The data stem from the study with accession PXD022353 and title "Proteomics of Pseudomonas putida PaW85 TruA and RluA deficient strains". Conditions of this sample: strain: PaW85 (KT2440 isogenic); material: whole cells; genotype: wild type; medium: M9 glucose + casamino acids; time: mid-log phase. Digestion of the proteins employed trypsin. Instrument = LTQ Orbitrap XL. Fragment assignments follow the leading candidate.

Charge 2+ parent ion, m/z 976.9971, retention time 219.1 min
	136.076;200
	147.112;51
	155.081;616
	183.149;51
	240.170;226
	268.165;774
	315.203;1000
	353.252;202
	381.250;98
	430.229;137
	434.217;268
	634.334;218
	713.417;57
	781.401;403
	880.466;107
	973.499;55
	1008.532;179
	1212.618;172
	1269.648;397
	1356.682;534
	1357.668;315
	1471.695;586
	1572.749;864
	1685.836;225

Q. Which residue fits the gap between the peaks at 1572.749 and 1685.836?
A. Gap 113.087: leucine or isoleucine (L/I), residue mass 113.084.

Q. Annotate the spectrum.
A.
434.22 → y(4)
634.33 → y(6) +SL
781.40 → y(7) +F
880.47 → y(8) +V
1008.53 → y(9) +Q
1212.62 → y(11) +GF
1269.65 → y(12) +G
1356.68 → y(13) +S
1471.70 → y(14) +D
1572.75 → y(15) +T
1685.84 → y(16) +L
155.08 → b(2) +GP
268.17 → b(3) +I
381.25 → b(4) +L
240.17 → a(3)
353.25 → a(4)

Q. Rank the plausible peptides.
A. GPILTDSGGFQVFSLGAMR
How sure: firm, 99%
Could also be: none